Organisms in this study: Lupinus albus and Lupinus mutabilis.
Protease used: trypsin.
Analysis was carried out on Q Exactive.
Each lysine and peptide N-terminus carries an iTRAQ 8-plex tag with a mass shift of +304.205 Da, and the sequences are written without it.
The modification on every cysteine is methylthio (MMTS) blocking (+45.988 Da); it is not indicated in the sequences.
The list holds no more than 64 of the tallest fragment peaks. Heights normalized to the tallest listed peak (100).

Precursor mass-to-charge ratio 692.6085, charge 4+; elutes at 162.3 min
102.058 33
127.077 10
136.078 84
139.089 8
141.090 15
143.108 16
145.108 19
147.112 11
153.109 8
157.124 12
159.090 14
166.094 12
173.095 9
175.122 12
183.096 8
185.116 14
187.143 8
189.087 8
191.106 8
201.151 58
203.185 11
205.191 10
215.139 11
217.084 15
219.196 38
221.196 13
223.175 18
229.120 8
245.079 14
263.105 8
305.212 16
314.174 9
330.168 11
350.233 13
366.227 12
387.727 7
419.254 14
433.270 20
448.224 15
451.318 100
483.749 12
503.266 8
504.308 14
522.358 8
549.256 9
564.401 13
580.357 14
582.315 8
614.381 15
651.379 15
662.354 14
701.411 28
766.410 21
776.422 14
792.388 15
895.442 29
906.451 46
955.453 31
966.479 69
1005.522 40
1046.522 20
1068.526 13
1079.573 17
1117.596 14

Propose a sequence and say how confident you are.
* QAFDEAIAELDTLSEESYK: 0.99

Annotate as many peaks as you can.
ion	m/z
y1	451.32
y2	614.38
y3	701.41
y6	1046.52
b1	433.27
b2	504.31
b3	651.38
b4	766.41
b5	895.44
b6	966.48
b7	1079.57
int. LDT	330.17
Y immonium	136.08
cleaved tag	305.21

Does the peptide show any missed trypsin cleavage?
No site was missed.

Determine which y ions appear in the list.
y1, y2, y3 and y6.